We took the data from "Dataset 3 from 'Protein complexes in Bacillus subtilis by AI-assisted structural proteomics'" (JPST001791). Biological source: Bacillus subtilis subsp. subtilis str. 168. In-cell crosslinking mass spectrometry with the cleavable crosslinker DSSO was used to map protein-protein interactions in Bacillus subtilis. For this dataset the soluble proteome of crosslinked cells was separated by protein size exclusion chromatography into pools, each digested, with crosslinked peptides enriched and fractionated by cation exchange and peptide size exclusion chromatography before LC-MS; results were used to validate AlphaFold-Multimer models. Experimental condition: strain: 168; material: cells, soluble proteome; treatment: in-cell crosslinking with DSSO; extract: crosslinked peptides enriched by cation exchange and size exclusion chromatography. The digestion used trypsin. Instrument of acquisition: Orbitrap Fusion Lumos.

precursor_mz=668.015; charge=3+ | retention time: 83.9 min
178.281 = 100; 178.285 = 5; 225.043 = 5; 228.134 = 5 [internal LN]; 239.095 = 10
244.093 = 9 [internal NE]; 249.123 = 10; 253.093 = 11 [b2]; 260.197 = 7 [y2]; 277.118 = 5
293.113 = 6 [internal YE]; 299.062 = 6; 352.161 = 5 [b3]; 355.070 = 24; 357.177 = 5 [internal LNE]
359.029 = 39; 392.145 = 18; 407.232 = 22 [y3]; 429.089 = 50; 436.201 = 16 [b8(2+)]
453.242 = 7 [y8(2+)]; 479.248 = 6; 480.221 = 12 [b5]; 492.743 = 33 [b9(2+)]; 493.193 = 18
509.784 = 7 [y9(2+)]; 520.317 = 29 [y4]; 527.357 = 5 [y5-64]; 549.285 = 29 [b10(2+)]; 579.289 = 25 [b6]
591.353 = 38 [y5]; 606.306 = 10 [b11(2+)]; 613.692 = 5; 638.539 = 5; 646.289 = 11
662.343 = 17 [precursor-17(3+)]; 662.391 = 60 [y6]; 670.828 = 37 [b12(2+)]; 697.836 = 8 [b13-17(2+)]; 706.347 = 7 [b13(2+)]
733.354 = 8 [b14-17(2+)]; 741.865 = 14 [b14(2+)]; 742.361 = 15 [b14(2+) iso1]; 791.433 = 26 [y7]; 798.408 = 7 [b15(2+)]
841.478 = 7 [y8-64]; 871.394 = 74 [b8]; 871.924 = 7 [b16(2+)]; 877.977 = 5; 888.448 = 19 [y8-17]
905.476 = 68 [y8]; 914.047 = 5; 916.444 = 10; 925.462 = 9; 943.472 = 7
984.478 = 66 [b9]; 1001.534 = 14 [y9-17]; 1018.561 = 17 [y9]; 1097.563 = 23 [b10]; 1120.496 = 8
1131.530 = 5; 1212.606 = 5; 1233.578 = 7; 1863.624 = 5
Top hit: DHVGAVYELLNEAAIM(ox)IK
Match confidence: 0.99
Mods: oxidation on M16 | Formula: C89H144N22O28S | Calculated mass: 2001.0241 Da | Explained intensity: 67% | Protein match: Uncharacterized protein YtxK (ytxK, P37876) | Location: 4-21 | Species: Bacillus subtilis | Order not shown by the fragments: D1-H2, G4-A5, Y7-E8, I17-K18